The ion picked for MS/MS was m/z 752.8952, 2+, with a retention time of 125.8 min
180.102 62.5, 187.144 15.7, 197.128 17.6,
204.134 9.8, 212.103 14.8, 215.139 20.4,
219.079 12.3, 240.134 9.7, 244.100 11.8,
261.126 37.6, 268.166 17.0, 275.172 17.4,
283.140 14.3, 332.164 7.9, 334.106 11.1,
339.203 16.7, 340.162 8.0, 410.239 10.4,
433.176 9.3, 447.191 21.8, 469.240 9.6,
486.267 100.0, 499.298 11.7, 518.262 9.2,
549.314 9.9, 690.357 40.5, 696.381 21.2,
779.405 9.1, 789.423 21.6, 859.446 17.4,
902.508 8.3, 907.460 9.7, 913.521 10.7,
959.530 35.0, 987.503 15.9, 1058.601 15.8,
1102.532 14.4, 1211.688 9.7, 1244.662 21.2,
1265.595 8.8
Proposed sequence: LM[Oxidation]ADVGLVGFPNAGK
Assignment confidence: 0.99
Formula: C67H109N17O20S
Theoretical neutral mass: 1503.7756 Da
Explained intensity: 60%
Bonds covered: 10 of 14
Precursor neutral mass: 1503.776 Da
Order taken from the database: L1-M2, G9-F10, P11-N12, G14-K15
What each peak is:
204.134,y_2
275.172,y_3
486.267,y_5
690.357,y_7
789.423,y_8
902.508,y_9
959.530,y_10
1058.601,y_11
1244.662,y_13
261.126,b_2
332.164,b_3
447.191,b_4
469.240,y_5-NH3
197.128,b_2-CH4SO
268.166,b_3-CH4SO
212.103,PN internal
219.079,M[Oxidation]A internal
283.140,PNA internal
334.106,M[Oxidation]AD internal
340.162,PNAG internal
433.176,M[Oxidation]ADV internal

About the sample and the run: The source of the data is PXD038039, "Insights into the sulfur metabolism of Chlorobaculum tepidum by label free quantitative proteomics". In terms of species, the sample is from Chlorobaculum tepidum TLS. Conditions of this sample: material: whole cell lysate; time: 40 hours post incubation. Cleavage enzyme: trypsin. Ions fragmented via HCD.